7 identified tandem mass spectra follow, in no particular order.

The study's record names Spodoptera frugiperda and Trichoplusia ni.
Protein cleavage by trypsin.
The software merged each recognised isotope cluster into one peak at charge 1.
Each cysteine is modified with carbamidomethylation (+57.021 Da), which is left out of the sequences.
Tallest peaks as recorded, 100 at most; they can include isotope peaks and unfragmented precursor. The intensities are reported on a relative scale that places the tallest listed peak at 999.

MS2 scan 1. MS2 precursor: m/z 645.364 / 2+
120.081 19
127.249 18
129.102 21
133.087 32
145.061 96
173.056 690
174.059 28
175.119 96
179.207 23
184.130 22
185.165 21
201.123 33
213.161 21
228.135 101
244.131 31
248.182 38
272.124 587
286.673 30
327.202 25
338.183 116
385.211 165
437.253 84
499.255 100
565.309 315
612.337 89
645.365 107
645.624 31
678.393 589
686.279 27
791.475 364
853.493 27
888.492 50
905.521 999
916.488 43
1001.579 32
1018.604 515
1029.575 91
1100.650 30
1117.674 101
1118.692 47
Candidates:
1. (+43.01)-EVINLIQVYR	90%
Monoisotopic mass: 1288.7139 Da
Intensity explained: 91%
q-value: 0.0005
Observed mass: 1288.713 Da
Fragment annotation: 905.521 = y7 | 173.056 = b1 | 678.393 = y5 | 272.124 = b2 | 1018.604 = y8 | 791.475 = y6 | 565.309 = y4 | 385.211 = b3 | 338.183 = y2 | 645.365 = prec²⁺ | 1117.674 = y9 | 228.135 = int IN | 499.255 = b4 | 175.119 = y1 | 145.061 = a1 | 612.337 = b5 | 437.253 = y3 | 888.492 = y7-NH3 | 1001.579 = y8-NH3 | 244.131 = a2 | 1100.650 = y9-NH3 | 174.059 = b1 M+1 | 327.202 = int VIN | 213.161 = int VI | 185.165 = int VI-CO

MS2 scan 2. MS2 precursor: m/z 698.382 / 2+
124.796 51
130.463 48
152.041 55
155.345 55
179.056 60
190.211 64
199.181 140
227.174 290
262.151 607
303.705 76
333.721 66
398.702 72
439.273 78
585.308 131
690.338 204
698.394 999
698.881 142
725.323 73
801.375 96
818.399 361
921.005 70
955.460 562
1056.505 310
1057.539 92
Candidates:
1. LLLTHQAEIN(+0.98)SR	98%
Monoisotopic mass: 1394.7518 Da
Intensity explained: 57%
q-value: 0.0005
Observed mass: 1394.749 Da
Fragment annotation: 262.151 = y2 | 955.460 = y8 | 818.399 = y7 | 1056.505 = y9 | 227.174 = b2 | 690.338 = y6 | 199.181 = a2 | 585.308 = y10²⁺ | 801.375 = y7-NH3

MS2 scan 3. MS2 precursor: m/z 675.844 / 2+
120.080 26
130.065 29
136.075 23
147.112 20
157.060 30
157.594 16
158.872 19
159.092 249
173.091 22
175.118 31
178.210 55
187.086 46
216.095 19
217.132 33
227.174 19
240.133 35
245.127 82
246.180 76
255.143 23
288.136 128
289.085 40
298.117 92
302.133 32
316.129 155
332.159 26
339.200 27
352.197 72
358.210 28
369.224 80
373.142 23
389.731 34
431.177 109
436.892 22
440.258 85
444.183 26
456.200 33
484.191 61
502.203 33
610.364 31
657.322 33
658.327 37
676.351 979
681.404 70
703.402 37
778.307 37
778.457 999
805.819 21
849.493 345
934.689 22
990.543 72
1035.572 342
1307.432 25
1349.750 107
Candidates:
1. EWWAPAAVAPPR	90%
Monoisotopic mass: 1349.6881 Da
Intensity explained: 57%
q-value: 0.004
Observed mass: 1349.673 Da
Peptide ends: one end was not made by the enzyme
Fragment annotation: 778.457 = y8 | 849.493 = y9 | 1035.572 = y10 | 159.092 = Imm-W | 316.129 = b2 | 288.136 = a2 | 298.117 = b2-H2O | 440.258 = y4 | 369.224 = y3 | 352.197 = y3-NH3 | 681.404 = y7 | 484.191 = b3-H2O | 240.133 = int APA | 389.731 = y8²⁺ | 502.203 = b3 | 610.364 = y6 | 175.118 = y1 | 339.200 = int PAAV | 255.143 = y2-NH3

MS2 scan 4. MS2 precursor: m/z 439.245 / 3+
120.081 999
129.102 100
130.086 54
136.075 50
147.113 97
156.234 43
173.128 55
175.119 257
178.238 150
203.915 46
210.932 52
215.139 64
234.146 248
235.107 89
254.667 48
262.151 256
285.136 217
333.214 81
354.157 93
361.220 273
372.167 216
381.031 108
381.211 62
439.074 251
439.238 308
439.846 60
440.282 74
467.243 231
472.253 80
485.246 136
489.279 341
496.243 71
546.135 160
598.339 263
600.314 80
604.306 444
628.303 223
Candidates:
1. FHSILLDQVSR with an M+1 precursor	99%
Monoisotopic mass: 1313.7092 Da
Intensity explained: 60%
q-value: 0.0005
Observed mass: 1314.713 Da (M+1 peak)
Fragment annotation: 120.081 = Imm-F | 604.306 = y5 | 489.279 = y4 | 361.220 = y3 | 598.339 = b5 | 175.119 = y1 | 262.151 = y2 | 467.243 = b4-H2O | 285.136 = b2 | 372.167 = b3 | 485.246 = b4 | 354.157 = b3-H2O | 472.253 = y4-NH3

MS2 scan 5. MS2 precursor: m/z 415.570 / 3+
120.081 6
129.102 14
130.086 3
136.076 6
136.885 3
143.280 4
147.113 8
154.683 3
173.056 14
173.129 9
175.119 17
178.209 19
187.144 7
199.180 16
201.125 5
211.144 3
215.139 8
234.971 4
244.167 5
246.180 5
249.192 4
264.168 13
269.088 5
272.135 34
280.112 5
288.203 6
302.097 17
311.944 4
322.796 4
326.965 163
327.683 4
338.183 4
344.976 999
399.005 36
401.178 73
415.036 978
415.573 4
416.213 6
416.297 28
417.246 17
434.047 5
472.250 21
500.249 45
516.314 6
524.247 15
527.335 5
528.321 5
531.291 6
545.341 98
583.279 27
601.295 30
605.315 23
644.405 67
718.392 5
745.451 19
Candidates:
1. RN(+0.98)EVTVELRK	99%
Monoisotopic mass: 1243.6884 Da
Intensity explained: 16%
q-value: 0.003
Observed mass: 1243.688 Da
Fragment annotation: 545.341 = y4 | 401.178 = b3 | 644.405 = y5 | 500.249 = b4 | 272.135 = b2 | 601.295 = b5 | 583.279 = b5-H2O | 472.250 = a4 | 745.451 = y6 | 129.102 = y1-H2O | 264.168 = y4-H2O²⁺ | 147.113 = y1 | 528.321 = y4-NH3 | 527.335 = y4-H2O | 415.573 = prec³⁺ | 130.086 = y1-NH3

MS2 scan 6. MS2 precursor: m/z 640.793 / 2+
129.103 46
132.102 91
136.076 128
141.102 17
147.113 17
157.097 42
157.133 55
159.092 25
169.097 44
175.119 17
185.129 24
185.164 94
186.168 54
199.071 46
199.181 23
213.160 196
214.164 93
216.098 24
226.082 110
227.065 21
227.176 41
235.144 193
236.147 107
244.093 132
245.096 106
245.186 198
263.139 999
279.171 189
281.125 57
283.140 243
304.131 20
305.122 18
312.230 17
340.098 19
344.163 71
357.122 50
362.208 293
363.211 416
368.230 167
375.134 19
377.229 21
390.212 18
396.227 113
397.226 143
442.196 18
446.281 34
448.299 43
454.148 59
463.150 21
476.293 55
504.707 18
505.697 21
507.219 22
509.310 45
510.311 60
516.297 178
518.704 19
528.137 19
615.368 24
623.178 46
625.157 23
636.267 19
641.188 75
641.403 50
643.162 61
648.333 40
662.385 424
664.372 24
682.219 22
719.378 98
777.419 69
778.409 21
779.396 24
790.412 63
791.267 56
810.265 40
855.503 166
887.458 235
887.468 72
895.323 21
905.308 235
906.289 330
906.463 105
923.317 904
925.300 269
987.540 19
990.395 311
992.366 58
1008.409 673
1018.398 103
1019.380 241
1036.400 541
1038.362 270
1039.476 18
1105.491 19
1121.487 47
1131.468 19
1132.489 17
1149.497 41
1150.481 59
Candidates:
1. ENMEDPANIIL with a sodium ion in place of a proton (+21.982 Da) (unlocalised)	90%
Observed mass: 1279.571 Da
Fragment annotation: 923.317 = b8 | 1008.409 = a9 | 1036.400 = b9 | 906.289 = b8-NH3 | 283.140 = int PAN | 1019.380 = b9-NH3 | 905.308 = b8-H2O | 245.186 = y2 | 244.093 = b2 | 396.227 = int PANI | 226.082 = b2-H2O | 906.463 = y8 | 1018.398 = b9-H2O | 132.102 = y1 | 777.419 = y7 | 791.267 = b7-H2O | 357.122 = b3-H2O | 1121.487 = a10 | 623.178 = b5-H2O | 509.310 = int PANII | 227.176 = y2-H2O | 1149.497 = b10 | 216.098 = a2 | 895.323 = a8 | 227.065 = b2-NH3 | 375.134 = b3 | 1131.468 = b10-H2O

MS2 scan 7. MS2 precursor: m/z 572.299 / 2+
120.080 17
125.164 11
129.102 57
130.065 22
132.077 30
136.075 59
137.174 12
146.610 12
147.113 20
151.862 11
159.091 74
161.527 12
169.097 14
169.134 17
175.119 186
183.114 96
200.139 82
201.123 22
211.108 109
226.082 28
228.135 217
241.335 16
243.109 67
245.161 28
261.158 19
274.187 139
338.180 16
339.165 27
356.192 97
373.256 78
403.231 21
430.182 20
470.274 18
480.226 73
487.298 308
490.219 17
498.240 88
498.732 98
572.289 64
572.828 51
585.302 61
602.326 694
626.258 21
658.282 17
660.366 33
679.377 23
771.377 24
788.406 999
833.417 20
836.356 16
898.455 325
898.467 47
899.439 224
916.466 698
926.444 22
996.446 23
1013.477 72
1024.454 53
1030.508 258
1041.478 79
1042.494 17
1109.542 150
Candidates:
1. LNQWN(+0.98)NVVR	99%
Monoisotopic mass: 1142.5833 Da
Intensity explained: 71%
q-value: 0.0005
Observed mass: 1142.583 Da
Fragment annotation: 788.406 = y6 | 916.466 = y7 | 602.326 = y5 | 487.298 = y4 | 1030.508 = y8 | 899.439 = y7-NH3 | 228.135 = b2 | 175.119 = y1 | 274.187 = y2 | 211.108 = b2-NH3 | 356.192 = b3 | 200.139 = a2 | 373.256 = y3 | 159.091 = Imm-W | 1013.477 = y8-NH3 | 243.109 = int NQ | 585.302 = y5-NH3 | 339.165 = b3-NH3 | 771.377 = y6-NH3 | 470.274 = y4-NH3 | 338.180 = b3-H2O